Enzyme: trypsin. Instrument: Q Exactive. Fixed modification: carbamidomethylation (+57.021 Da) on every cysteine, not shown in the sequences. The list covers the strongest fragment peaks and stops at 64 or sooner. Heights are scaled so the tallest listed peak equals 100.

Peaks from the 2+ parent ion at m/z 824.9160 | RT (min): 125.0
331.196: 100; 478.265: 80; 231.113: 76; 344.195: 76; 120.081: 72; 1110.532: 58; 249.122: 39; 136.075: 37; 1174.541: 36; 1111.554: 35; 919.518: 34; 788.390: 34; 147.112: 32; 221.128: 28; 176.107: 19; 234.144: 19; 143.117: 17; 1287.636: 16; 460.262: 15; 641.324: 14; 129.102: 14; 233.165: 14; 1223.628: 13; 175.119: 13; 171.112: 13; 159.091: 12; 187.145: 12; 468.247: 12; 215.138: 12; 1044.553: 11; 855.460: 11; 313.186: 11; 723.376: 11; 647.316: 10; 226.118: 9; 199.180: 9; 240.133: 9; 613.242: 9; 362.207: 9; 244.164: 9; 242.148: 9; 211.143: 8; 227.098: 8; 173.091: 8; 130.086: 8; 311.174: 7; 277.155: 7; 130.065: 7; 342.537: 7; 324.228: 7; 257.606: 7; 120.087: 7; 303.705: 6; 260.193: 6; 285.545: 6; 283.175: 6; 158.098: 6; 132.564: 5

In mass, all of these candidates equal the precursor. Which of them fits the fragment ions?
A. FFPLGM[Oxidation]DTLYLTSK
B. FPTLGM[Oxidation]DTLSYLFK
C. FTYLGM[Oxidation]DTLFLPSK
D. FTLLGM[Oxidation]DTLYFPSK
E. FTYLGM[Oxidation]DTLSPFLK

D
Ion types: b and y; matched: 2 for A, 1 for B, 4 for C, 10 for D and 3 for E.

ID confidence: near certain
Assigned peaks: y1 = 147.112, y2 = 234.144, y3 = 331.196, y4 = 478.265, y5 = 641.324, y7 = 855.460, y10 = 1174.541, y11 = 1287.636, b2 = 249.122, b3 = 362.207, y1-H2O = 129.102, y1-NH3 = 130.086, y3-H2O = 313.186, y11-CH4SO = 1223.628, b2-H2O = 231.113, b3-H2O = 344.195, a2 = 221.128, LG-CO internal = 143.117, LG internal = 171.112, TL-CO internal = 187.145, TL internal = 215.138, LY internal = 277.155, imm(F) = 120.081, imm(Y) = 136.075